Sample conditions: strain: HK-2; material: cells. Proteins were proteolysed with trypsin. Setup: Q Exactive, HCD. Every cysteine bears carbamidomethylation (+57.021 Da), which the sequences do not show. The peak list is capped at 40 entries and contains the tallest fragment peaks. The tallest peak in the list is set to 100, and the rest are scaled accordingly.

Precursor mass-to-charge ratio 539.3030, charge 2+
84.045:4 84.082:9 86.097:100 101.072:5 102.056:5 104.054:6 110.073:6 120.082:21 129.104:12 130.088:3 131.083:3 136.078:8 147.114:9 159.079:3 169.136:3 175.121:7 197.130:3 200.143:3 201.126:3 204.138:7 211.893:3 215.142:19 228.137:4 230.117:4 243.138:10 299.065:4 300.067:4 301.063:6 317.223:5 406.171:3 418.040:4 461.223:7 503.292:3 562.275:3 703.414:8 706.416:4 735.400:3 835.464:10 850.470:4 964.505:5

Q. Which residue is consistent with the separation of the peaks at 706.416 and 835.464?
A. Measured gap 129.048 versus residue mass 129.043: a match to glutamate (E).

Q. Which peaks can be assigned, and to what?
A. 86.097 (imm. L/I) | 120.082 (imm. F) | 215.142 (a(2)) | 129.104 (y(1)-H2O) | 243.138 (b(2)) | 835.464 (y(7)) | 147.114 (y(1)) | 84.082 (imm. K-NH3) | 204.138 (y(2)) | 964.505 (y(8)) | 102.056 (imm. E) | 317.223 (y(3)) | 84.045 (imm. E-H2O) | 706.416 (y(6)) | 130.088 (y(1)-NH3) | 503.292 (internal FELL)

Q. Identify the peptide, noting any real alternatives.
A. LEEFELLGK
Probability: 99%